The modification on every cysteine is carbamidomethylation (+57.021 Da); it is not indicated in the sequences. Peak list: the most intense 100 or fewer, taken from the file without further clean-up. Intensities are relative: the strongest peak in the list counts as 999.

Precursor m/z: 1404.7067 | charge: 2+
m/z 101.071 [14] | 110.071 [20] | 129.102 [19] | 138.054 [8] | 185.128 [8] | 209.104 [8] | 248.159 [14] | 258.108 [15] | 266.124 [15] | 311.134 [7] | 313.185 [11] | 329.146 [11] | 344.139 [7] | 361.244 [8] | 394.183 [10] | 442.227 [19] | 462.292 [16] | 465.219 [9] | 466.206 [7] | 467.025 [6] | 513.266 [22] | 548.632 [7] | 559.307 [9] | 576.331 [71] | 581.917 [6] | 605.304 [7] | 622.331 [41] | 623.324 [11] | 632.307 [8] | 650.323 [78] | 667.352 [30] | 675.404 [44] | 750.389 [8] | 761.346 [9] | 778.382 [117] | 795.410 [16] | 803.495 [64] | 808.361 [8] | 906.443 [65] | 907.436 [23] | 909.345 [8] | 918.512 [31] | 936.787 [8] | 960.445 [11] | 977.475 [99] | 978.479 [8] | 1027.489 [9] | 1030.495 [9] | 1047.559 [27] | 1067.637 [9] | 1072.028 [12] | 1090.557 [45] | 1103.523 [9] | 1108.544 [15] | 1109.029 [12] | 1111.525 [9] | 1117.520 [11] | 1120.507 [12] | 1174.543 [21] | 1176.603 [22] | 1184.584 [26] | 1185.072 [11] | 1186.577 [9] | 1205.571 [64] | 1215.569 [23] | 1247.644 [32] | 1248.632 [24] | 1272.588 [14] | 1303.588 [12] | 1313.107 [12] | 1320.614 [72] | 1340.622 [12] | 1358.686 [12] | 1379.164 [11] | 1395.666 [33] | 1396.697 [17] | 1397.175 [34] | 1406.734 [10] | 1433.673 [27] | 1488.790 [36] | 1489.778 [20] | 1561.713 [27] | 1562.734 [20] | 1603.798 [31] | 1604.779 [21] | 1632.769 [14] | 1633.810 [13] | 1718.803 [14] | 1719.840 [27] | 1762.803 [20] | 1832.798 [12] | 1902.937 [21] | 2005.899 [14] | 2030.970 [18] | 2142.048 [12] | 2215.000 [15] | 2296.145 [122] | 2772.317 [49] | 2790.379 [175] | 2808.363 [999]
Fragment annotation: 101.071 = immonium Q; 110.071 = immonium H; 129.102 = y1-H2O; 185.128 = b2; 209.104 = internal-AH; 248.159 = y2; 258.108 = internal-QE; 266.124 = internal-HQ; 311.134 = internal-QEA-H2O; 313.185 = b3; 329.146 = internal-QEA; 361.244 = y3; 394.183 = internal-HQQ; 442.227 = b4; 462.292 = y4; 465.219 = internal-AHQQ; 466.206 = internal-QEAH; 513.266 = b5; 559.307 = y5-NH3; 576.331 = y5; 622.331 = a6; 632.307 = b6-H2O; 650.323 = b6; 675.404 = y6; 750.389 = a7; 761.346 = b7-NH3; 778.382 = b7; 803.495 = y7; 906.443 = b8; 918.512 = y8; 960.445 = b9-NH3; 977.475 = b9; 978.479 = b9 M+1; 1047.559 = y9; 1090.557 = b10; 1176.603 = y10; 1205.571 = b11; 1215.569 = b22-H2O++; 1247.644 = y11; 1272.588 = b23-NH3++; 1303.588 = b12-NH3; 1320.614 = b12; 1358.686 = y12-NH3; 1433.673 = b13; 1488.790 = y13; 1603.798 = y14; 1632.769 = b15; 1902.937 = y17; 2005.899 = b18; 2142.048 = y19-NH3; 2296.145 = y20
Putative peptide: ALQEAHQQALDDLQAEEDKVNTLTK
Confidence: secure
Molecular formula: C118H194N34O45; Matched intensity: 44%; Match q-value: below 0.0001; Measured neutral mass: 2807.399 Da

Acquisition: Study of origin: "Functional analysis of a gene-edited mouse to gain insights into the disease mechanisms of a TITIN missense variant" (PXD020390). Species sampled: Mus musculus. Sample conditions: material: heart. Digestion was done with trypsin. MS/MS acquired on Q Exactive.